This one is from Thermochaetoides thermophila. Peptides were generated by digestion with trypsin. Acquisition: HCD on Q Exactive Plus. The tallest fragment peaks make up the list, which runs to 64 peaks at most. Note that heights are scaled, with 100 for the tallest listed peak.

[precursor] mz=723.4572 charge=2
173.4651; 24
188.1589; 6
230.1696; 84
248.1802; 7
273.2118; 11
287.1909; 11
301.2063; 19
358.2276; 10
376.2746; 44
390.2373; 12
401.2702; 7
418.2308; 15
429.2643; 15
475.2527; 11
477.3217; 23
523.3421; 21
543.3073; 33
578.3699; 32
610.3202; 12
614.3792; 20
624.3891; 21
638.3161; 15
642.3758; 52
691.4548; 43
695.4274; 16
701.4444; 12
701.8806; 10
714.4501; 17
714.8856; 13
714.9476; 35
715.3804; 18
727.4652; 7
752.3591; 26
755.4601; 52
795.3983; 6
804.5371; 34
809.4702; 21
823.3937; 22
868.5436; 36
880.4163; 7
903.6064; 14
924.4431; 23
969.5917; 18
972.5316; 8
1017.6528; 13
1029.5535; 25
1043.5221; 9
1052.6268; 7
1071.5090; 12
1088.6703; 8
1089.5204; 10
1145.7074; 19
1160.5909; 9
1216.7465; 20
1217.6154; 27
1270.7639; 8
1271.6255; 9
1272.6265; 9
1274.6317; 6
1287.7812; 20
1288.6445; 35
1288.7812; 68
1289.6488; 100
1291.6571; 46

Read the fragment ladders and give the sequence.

Precursor (2+) at m/z 723.4572: neutral mass 1444.900 Da.

y ladder, starting at 19.018 for water plus a proton, read from the C-terminus:
y1 376.2746: +357.2568 = K(+229.16)
y2 477.3217: +101.0471 = T
y3 578.3699: +101.0482 = T
y4 691.4548: +113.0849 = L/I
y5 804.5371: +113.0823 = L/I
y6 903.6064: +99.0693 = V
y7 1017.6528: +114.0464 = N
y 1145.7074: +128.0546 = a gap that may be Q, or A + G (this step gives no order)
Delta (MH+ - last y): 300.20 = A with the terminal +229.16

b ions read from the N-terminal end; the starting point is a proton (1.007):
b1 301.2063: +300.1990 = A with the terminal +229.16
b2 358.2276: +57.0213 = G
b3 429.2643: +71.0367 = A
b4 543.3073: +114.0430 = N
b5 642.3758: +99.0685 = V
b6 755.4601: +113.0843 = L/I
b7 868.5436: +113.0835 = L/I
b8 969.5917: +101.0481 = T
Step from the last b ion to MH+ less water: 458.30 = a gap that may be K(+229.16) + T (this step gives no order)

Answer: the peptide is [+229.1629]-AGANVILTTK[+229.1629], with calculated mass 1444.902 Da. Note that the steps do not separate L from I.

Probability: 99%
Fragment assignments: 376.2746 y(1), 477.3217 y(2), 578.3699 y(3), 691.4548 y(4), 804.5371 y(5), 903.6064 y(6), 1017.6528 y(7), 1145.7074 y(9), 301.2063 b(1), 358.2276 b(2), 429.2643 b(3), 543.3073 b(4), 642.3758 b(5), 755.4601 b(6), 868.5436 b(7), 969.5917 b(8), 1052.6268 b(9)-H2O, 273.2118 a(1), 401.2702 a(3), 614.3792 a(5), 727.4652 a(6), 714.4501 p-H2O²⁺, 714.9476 p-NH3²⁺, 230.1696 intact tag
Looks chimeric with: [+229.1629]-GMGYNATFK[+229.1629] [z=2] - 418.2308 b(2), 475.2527 b(3), 523.3421 y(2), 624.3891 y(3), 638.3161 b(4), 695.4274 y(4), 752.3591 b(5), 809.4702 y(5), 823.3937 b(6), 924.4431 b(7), 972.5316 y(6), 1029.5535 y(7), 1071.5090 b(8), 1160.5909 y(8)